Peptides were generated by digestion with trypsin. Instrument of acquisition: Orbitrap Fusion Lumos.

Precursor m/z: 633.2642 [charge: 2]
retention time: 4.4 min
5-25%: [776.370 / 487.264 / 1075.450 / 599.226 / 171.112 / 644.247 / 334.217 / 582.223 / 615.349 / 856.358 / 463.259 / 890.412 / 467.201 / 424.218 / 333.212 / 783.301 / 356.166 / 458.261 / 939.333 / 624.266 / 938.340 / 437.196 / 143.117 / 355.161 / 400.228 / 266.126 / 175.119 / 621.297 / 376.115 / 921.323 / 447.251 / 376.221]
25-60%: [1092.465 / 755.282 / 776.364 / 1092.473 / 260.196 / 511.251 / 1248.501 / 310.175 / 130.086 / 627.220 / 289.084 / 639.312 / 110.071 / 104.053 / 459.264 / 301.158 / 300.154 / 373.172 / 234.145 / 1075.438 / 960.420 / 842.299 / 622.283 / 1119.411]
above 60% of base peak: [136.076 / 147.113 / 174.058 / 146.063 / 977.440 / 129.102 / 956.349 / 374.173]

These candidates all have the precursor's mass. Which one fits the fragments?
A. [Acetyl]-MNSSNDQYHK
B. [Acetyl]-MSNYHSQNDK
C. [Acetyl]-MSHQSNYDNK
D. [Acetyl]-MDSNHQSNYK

[Acetyl]-MDSNHQSNYK, candidate D. The number of matched b and y ions is 4 for A, 4 for B, 4 for C and 17 for D.

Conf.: confident
Assigned peaks:
mz,ion
104.05,immonium M
110.07,immonium H
129.10,y1-H2O
130.09,y1-NH3
136.08,immonium Y
146.06,a1
147.11,y1
174.06,b1
266.13,internal HQ
289.08,b2
310.18,y2
376.12,b3
424.22,y3
437.20,y7-NH3^2+
467.20,internal SNHQ
511.25,y4
599.23,a5
621.30,y5-H2O
622.28,y5-NH3
624.27,precursor-H2O^2+
627.22,b5
639.31,y5
755.28,b6
776.37,y6
842.30,b7
890.41,y7
938.34,b8-H2O
939.33,b8-NH3
956.35,b8
960.42,y8-NH3
977.44,y8
1075.44,y9-NH3
1092.47,y9
1119.41,b9